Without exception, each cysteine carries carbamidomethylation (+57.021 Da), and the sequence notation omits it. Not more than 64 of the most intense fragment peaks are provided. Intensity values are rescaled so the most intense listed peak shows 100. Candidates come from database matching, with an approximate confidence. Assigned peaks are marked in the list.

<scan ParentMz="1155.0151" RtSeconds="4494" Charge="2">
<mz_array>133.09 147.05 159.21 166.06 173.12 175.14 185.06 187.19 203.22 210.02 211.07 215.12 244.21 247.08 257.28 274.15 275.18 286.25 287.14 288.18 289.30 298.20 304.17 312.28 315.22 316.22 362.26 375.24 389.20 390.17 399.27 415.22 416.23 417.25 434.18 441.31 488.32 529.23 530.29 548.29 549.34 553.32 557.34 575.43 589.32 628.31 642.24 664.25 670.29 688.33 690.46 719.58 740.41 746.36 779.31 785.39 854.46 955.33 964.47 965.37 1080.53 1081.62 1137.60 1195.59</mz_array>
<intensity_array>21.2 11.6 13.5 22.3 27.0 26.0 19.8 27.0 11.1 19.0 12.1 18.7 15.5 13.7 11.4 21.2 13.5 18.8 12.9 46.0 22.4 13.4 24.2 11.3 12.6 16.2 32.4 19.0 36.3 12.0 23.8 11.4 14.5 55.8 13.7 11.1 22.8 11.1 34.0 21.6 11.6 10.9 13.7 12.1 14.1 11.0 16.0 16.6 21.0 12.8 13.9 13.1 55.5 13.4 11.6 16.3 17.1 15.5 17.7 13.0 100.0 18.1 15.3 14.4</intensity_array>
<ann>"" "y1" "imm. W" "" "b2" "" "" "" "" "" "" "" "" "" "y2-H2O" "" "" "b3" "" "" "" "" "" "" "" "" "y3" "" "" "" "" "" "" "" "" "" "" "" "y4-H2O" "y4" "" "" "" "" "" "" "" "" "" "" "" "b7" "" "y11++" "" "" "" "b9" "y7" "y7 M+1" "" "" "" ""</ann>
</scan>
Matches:
1) TAICGTDVHIYNWDDWSQK [99%]
Elemental formula: C102H145N27O33S
Calculated monoisotopic mass: 2308.0219 Da
Share of listed intensity explained: 19%
Bond coverage: 9 of 18
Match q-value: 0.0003
Observed mass: 2308.016 Da
Order taken from the database: T1-A2, C4-D7, I10-N12, W13-D15, S17-Q18

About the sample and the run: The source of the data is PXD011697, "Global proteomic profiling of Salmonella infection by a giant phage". The sample analysed here came from Salmonella phage SPN3US. Recorded for this sample: material: cells; medium: M9CA medium with glucose. Proteins were cut into peptides with trypsin. Acquired on Orbitrap Fusion Lumos. Low-resolution MS/MS; allow 0.5 m/z on fragment masses.